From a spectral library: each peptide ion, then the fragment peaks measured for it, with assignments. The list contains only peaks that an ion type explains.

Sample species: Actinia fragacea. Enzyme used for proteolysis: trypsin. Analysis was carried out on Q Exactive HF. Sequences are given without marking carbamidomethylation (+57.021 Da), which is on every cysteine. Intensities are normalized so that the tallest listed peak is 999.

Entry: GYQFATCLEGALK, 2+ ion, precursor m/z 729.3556
[1220.5980, 141] (y11-17)
[1109.5620, 763] (y10)
[1091.5532, 86] (y10-18)
[962.4937, 846] (y9)
[944.4868, 139] (y9-18)
[891.4570, 709] (y8)
[790.4088, 359] (y7)
[630.3799, 210] (y6)
[610.3078, 356] (y11-18^2+)
[517.2952, 234] (y5)
[496.2166, 71] (b4)
[388.2537, 405] (y4)
[375.1661, 74] (internal-TCL)
[349.1490, 481] (b3)
[331.2325, 98] (y3)
[292.1281, 120] (internal-YQ)
[276.1335, 112] (internal-QF)
[260.1958, 139] (y2)
[248.1385, 124] (internal-QF-28)
[221.0912, 489] (b2)
[193.0965, 999] (a2)
[147.1123, 289] (y1)
[136.0753, 444] (Imm-Y)
[133.0427, 73] (Imm-C(cam))
[130.0860, 106] (y1-17)
[129.1019, 171] (y1-18)
[120.0805, 160] (Imm-F)
[101.0710, 943] (Imm-Q)
Estimated confidence: firm, 99%

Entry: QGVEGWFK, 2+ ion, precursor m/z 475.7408
[822.4119, 123] (y7)
[765.3879, 127] (y6)
[666.3215, 522] (y5)
[648.3112, 417] (y5-18)
[639.2856, 304] (b6-18)
[537.2797, 770] (y4)
[480.2589, 142] (y3)
[466.7327, 790] (prec-18^2+)
[453.2079, 229] (b5-18)
[396.1864, 110] (b4-18)
[373.1482, 113] (internal-EGW)
[294.1801, 837] (y2)
[276.1696, 142] (y2-18)
[268.1280, 198] (b3-17)
[244.1071, 225] (internal-GW)
[229.1174, 117] (internal-VE)
[201.1226, 257] (internal-VE-28)
[186.0865, 147] (b2)
[169.0600, 181] (b2-17)
[168.0762, 201] (b2-18)
[159.0912, 275] (Imm-W)
[147.1123, 796] (y1)
[130.0859, 524] (y1-17)
[129.1019, 832] (y1-18)
[120.0806, 999] (Imm-F)
[102.0550, 415] (Imm-E)
[101.0710, 209] (a1)
Estimated confidence: firm, 99%